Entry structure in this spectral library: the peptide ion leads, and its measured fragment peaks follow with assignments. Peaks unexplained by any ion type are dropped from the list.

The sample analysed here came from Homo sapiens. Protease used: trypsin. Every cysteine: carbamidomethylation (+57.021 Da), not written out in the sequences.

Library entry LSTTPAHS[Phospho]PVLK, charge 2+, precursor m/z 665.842
<260.193, 35>(y2) <515.256, 44>(y9^2) <525.338, 38>(y5-H3PO4) <656.840, 33>(prec-H2O^2) <760.368, 100>(y6) <875.360, 43>(b8)
<928.457, 67>(y8) <1029.512, 57>(y9) <1130.555, 40>(y10)
Est. probability: 99%

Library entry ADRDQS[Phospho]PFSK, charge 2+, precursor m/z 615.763
<381.212, 3>(y3) <458.199, 6>(b4) <478.267, 15>(y4) <515.220, 2>(int(DRDQ)) <566.774, 100>(prec-H3PO4^2) <606.759, 11>(prec-H2O^2)
<655.282, 32>(b6-H3PO4) <773.325, 3>(y6) <899.406, 5>(b8-H3PO4) <969.380, 2>(a8) <997.376, 6>(b8) <1066.400, 2>(b9-H2O)
Est. probability: 99%